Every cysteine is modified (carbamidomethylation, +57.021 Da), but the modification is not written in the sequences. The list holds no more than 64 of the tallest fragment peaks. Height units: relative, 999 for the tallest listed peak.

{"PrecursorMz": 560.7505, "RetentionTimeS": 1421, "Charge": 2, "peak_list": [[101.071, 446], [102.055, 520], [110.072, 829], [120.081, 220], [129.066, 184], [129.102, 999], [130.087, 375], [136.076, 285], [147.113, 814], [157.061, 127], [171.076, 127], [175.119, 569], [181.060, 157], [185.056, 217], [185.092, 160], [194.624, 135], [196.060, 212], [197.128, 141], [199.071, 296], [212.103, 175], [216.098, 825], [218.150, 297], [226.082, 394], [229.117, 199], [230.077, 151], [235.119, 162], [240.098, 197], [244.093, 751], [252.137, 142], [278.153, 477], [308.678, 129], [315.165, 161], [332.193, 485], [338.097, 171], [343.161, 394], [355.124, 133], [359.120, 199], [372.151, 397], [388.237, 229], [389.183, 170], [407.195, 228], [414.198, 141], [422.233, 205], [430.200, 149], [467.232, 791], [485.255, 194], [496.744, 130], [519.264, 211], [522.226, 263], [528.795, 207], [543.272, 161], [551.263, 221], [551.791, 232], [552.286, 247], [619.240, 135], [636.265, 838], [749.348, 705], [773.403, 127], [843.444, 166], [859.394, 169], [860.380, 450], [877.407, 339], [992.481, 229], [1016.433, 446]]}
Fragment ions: 147.113 -> y_1 +K | 278.153 -> y_2 +M | 407.195 -> y_3 +E | 522.226 -> y_4 +D | 636.265 -> y_5 +N | 749.348 -> y_6 +I | 877.407 -> y_7 +Q | 244.093 -> b_2 +NE | 372.151 -> b_3 +Q | 129.102 -> y_1-H2O | 130.087 -> y_1-NH3 | 389.183 -> y_3-H2O | 619.240 -> y_5-NH3 | 859.394 -> y_7-H2O | 860.380 -> y_7-NH3 | 430.200 -> y_7-H2O 2+ | 226.082 -> b_2-H2O | 355.124 -> b_3-NH3 | 216.098 -> a_2 | 230.077 -> internal ND | 343.161 -> internal IND | 359.120 -> internal NDE | 101.071 -> imm(Q) | 102.055 -> imm(E)
Sequence: NEQINDEMK - 99%
Precursor error: -0.2 ppm; Explained intensity: 52%; Bonds covered: 7 of 8; From protein: Secretogranin-2 (SCG2, P13521); Residues: 275-283; Species: Homo sapiens; Order not fixed by the main ion series: N1-E2

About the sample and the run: Sample source (organism): Homo sapiens. Experimental condition: material: tumor tissue; clinical group: adamantinomatous craniopharyngioma. The digesting enzyme was trypsin. The measurements used Q Exactive Plus as the mass spectrometer and HCD for fragmentation.